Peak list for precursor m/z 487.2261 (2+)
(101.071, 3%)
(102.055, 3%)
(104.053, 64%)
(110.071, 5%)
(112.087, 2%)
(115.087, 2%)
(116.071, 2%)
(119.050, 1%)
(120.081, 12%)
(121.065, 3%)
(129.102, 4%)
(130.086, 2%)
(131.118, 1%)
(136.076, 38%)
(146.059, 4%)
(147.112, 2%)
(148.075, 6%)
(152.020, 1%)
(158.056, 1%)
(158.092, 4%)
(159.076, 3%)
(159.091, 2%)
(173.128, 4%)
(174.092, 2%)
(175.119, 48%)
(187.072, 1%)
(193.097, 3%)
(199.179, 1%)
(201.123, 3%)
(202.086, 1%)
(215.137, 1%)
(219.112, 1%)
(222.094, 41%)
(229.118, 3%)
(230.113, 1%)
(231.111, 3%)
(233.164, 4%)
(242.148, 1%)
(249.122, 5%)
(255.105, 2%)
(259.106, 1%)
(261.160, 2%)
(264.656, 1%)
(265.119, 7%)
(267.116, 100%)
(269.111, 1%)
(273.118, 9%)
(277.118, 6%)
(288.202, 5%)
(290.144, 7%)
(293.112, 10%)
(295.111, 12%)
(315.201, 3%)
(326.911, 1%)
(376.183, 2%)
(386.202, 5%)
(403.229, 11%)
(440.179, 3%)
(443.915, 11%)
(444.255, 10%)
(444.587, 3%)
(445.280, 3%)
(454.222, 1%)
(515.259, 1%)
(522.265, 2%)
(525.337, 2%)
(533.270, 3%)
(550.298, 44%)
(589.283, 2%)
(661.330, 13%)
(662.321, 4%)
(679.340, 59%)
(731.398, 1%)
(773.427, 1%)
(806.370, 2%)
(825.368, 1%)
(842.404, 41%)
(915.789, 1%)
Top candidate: IT(+79.97)EFLDR, 99%
Mods: phosphorylation on T2; Elemental formula: C40H65N10O16P; Explained intensity: 37%; Observed mass: 972.438 Da
Fragment annotation: 102.055 immonium E; 112.087 immonium R-NH3; 120.081 immonium F; 158.092 y1-NH3; 175.119 y1; 201.123 int(LD-CO); 229.118 int(LD); 233.164 int(FL-CO); 249.122 int(EF-CO); 259.106 int(EF-H2O); 261.160 int(FL); 273.118 y2-NH3; 277.118 int(EF); 290.144 y2; 376.183 int(FLD); 386.202 y3-NH3; 403.229 y3; 533.270 y4-NH3; 550.298 y4; 661.330 y5-H2O; 662.321 y5-H2O iso1; 679.340 y5

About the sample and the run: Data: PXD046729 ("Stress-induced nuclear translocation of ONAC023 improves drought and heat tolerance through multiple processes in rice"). The analysed material came from Oryza sativa. The sample: strain: Zhonghua 11 (japonica); material: seedlings; extract: anti-FLAG immunoprecipitation, in-gel trypsin digest. Analysis was carried out on LTQ Orbitrap Velos.